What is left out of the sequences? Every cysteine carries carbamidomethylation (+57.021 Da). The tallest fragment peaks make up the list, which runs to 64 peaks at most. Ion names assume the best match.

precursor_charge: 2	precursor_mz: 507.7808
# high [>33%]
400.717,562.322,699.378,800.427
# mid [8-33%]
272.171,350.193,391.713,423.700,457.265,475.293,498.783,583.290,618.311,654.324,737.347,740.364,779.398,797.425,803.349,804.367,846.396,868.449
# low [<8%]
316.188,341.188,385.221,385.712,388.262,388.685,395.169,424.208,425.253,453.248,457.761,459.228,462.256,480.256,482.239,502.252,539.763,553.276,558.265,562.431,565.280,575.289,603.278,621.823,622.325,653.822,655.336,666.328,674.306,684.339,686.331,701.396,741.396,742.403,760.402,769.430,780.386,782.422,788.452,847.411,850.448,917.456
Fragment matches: {"y4": 388.262, "y5 +S": 475.293, "y6 +S": 562.322, "y7 +H": 699.378, "y7²⁺": 350.193, "y8 +T": 800.427, "y8²⁺": 400.717, "y9²⁺ +I": 457.265, "b3 +TIT": 316.188, "b4 +H": 453.248, "b7 +SSG": 684.339, "b8 +L": 797.425, "b9 +A": 868.449, "y7-H2O²⁺": 341.188, "y8-H2O": 782.422, "y8-H2O²⁺": 391.713, "b7-H2O": 666.328, "b8-H2O": 779.398, "b9-H2O": 850.448, "a4": 425.253, "parent-H2O²⁺": 498.783}
First choice: TITHSSGLAK, 0.99
Chemical formula: C43H75N13O15
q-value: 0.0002
Protein: Chaperone protein DnaK (dnaK, A0AAE6KSK2)
Protein positions: 493-502
Neutral mass: 1013.547 Da
Peptide ends: one end was not made by the enzyme
Order not fixed by the main ion series: none

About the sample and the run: The sample derives from Myxococcus xanthus DK 1622. Experimental condition: strain: DK1622 background; material: cells. Protease: trypsin. Measured on Orbitrap Exploris 480 (HCD).